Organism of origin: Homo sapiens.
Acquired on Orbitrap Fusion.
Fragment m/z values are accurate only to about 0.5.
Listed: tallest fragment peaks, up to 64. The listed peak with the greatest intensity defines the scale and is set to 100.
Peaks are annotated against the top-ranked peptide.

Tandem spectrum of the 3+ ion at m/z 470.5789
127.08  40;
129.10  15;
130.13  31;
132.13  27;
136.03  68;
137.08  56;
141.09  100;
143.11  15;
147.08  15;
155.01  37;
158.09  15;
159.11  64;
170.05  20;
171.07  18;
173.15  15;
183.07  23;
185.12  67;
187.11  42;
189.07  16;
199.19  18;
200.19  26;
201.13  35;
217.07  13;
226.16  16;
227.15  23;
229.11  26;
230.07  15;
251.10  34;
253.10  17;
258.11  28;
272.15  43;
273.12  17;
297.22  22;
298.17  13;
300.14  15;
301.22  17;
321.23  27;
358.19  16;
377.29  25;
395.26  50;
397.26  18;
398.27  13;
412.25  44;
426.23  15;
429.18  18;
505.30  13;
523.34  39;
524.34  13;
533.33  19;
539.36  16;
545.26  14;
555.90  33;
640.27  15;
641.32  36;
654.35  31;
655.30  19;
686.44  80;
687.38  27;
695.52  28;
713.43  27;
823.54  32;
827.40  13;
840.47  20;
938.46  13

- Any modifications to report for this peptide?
  Yes. Present: a heavy SILAC label on R11.

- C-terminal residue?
  Arginine [R].

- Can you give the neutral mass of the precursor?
  Using (m/z − 1.00728) × 3, the mass is 1408.715 Da.

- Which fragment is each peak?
  y1 at 185.12 | y3 at 395.26 | y4 at 523.34 | y5 at 686.44 | y6 at 823.54 | y6(2+) at 412.25 | y7 at 938.46 | y9(2+) at 555.90 | b2 at 300.14 | y3-18 at 377.29 | y4-18 at 505.30 | a2 at 272.15 | immonium Y at 136.03 | immonium W at 159.11 | y4 isotope at 524.34 | y5 isotope at 687.38

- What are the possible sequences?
    LWATDHYQPLR[Label:13C(6)15N(4)]	almost certain, 99%

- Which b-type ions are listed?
  b2.

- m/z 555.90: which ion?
  That's y9(2+) at m/z 555.90, in other words the last 9 residues (ATDHYQPLR), charge 2+.

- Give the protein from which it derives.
  Transcription initiation factor TFIID subunit 5 (TAF5, Q15542), residues 611 to 621.